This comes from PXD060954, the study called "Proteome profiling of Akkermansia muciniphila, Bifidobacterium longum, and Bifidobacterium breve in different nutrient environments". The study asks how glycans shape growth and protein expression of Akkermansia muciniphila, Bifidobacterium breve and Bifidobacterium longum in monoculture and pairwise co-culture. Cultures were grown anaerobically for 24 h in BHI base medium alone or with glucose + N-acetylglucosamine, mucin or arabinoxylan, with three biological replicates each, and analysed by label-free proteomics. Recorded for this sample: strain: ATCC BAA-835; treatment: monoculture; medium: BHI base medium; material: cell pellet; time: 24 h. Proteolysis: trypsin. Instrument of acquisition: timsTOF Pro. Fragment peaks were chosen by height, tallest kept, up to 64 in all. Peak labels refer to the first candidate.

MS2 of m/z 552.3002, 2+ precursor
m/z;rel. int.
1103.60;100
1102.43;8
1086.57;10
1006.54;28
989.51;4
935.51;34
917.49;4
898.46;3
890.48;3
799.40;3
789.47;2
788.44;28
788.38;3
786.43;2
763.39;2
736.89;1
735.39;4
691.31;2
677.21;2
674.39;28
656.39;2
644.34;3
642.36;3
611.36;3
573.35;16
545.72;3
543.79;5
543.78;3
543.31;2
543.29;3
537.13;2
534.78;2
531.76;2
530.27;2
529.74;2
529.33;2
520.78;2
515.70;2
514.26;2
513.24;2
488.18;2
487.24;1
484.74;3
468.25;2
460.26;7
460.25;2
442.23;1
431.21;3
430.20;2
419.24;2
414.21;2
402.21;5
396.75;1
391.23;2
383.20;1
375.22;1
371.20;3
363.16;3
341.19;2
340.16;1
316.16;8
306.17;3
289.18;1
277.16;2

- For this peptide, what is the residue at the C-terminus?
  Arginine, R.

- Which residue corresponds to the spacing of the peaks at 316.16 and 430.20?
  Subtraction gives 114.04, which matches the residue mass of asparagine (N) (114.04).

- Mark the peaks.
  460.26	y(3)
573.35	y(4)
674.39	y(5)
788.44	y(6)
935.51	y(7)
468.25	y(7) 2+
1006.54	y(8)
316.16	b(3)
430.20	b(4)
644.34	b(6)
656.39	y(5)-H2O
917.49	y(7)-H2O
989.51	y(8)-NH3
513.24	b(5)-H2O
402.21	a(4)
543.29	precursor-H2O 2+
543.79	precursor-NH3 2+
1103.60	precursor
363.16	int(FNT)

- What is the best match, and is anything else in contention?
  1) PAFNTIWVR: 0.99